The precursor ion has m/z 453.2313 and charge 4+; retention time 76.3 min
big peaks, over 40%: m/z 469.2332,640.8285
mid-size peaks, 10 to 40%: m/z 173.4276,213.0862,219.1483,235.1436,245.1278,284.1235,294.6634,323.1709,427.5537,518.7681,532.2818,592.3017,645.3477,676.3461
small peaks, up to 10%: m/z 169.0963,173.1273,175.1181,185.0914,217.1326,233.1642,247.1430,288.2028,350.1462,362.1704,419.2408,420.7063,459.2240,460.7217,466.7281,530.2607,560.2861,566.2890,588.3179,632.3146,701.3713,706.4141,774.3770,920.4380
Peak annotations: 175.1181 y1; 588.3179 y4; 294.6634 y4²⁺; 420.7063 y6²⁺; 469.2332 y7²⁺; 518.7681 y8²⁺; 592.3017 y9²⁺; 640.8285 y10²⁺; 427.5537 y10³⁺; 676.3461 y11²⁺; 247.1430 b2; 362.1704 b3; 459.2240 b4; 530.2607 b5; 774.3770 b7; 920.4380 y7-NH3; 460.7217 y7-NH3²⁺; 632.3146 y10-NH3²⁺; 219.1483 a2; 169.0963 int(PA); 185.0914 int(DP-CO); 213.0862 int(DP); 217.1326 int(PF-CO); 245.1278 int(PF); 284.1235 int(DPA); 350.1462 int(PHD)
ID: FVDPAPFVPHDERQR 0.99
Modifications: none
Molecular formula: C82H120N24O23
Mass error: +0.2 ppm
Backbone bonds with an ion: 10 of 14
Organism: Enterocloster citroniae
Measured neutral mass: 1808.896 Da

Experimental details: Sample details: material: cell lysate; treatment: vehicle (DMSO); time: 4 h. Digestion: trypsin. Analysis was carried out on Orbitrap Fusion.